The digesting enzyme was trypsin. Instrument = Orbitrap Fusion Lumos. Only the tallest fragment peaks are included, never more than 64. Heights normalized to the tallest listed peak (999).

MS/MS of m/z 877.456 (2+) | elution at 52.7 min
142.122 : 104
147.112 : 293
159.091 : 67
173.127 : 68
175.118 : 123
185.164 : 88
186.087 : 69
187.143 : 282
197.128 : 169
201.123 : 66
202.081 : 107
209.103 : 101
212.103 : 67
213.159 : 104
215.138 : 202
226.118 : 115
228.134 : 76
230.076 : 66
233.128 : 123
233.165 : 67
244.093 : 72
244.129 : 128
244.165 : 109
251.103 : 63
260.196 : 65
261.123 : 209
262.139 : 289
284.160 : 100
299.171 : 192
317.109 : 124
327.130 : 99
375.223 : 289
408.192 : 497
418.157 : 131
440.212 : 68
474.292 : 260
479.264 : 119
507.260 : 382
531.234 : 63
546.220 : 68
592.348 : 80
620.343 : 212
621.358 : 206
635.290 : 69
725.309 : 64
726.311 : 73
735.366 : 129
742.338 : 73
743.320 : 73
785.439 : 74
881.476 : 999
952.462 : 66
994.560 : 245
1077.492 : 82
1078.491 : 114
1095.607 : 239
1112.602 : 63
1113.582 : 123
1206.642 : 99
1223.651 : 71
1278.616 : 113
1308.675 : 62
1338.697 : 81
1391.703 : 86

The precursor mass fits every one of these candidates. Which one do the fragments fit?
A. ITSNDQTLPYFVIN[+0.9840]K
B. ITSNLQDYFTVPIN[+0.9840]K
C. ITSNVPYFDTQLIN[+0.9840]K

ITSNDQTLPYFVIN[+0.9840]K, option A.

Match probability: 99%
Identified fragments: 147.112 y1 | 185.164 int(VI-28) | 187.143 a2 | 197.128 b2-18 | 202.081 int(SN) | 213.159 int(VI) | 215.138 b2 | 230.076 int(ND) | 233.128 int(PY-28) | 244.093 int(DQ) | 244.129 y2-18 | 261.123 int(PY) | 262.139 y2 | 284.160 b3-18 | 317.109 int(SND) | 375.223 y3 | 408.192 int(PYF) | 418.157 int(TSND) | 474.292 y4 | 507.260 int(PYFV) | 531.234 b5 | 620.343 int(PYFVI) | 621.358 y5 | 735.366 int(PYFVIN[+0.9840]) | 742.338 b7-18 | 743.320 b7-17 | 881.476 y7 | 952.462 b9-18 | 994.560 y8 | 1095.607 y9 | 1206.642 y10-17 | 1223.651 y10 | 1338.697 y11